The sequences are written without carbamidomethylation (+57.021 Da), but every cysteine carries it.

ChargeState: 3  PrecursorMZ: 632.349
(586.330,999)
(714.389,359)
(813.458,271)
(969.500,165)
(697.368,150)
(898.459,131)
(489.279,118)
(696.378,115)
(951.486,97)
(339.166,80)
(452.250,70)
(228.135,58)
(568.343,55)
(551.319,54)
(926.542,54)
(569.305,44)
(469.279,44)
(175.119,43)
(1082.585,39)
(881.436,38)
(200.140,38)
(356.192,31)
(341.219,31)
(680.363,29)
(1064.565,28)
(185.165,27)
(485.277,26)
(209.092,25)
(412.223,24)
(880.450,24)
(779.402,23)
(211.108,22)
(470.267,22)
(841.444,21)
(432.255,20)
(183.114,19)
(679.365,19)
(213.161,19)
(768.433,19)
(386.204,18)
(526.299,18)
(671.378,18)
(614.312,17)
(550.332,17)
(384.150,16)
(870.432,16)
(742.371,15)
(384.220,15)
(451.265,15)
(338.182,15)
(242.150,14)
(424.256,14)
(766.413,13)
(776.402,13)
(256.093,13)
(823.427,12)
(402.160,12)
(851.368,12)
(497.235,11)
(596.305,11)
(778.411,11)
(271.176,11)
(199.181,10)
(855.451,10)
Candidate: AKVADAE[+14.0157]AGAAIPELEGIR - 0.25 / AKVAD[+14.0157]AEAGAAIPELEGIR - 0.10
These differ only in where the modification sits.
Marked peaks (first sequence): 175.119: y1 | 183.114: b2-NH3 | 200.140: b2 | 271.176: y2-NH3 | 485.277: b5 | 526.299: y10-NH3^2 | 697.368: y14-NH3^2 | 813.458: y7 | 880.450: b10-H2O | 881.436: b10-NH3 | 898.459: b10 | 926.542: y8 | 951.486: b11-H2O | 969.500: b11 | 1064.565: b12-H2O | 1082.585: b12

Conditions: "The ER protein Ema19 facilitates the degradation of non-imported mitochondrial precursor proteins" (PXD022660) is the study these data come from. Species listed for the study: Chlamydomonas reinhardtii and Saccharomyces cerevisiae. Experimental condition: material: cell lysate; medium: full medium with 2% glucose; extract: GFP-Trap co-immunoprecipitation, on-bead tryptic digest. For digestion, trypsin was used. The experiment used Q Exactive HF as its mass spectrometer. The software merged each recognised isotope cluster into one peak at charge 1.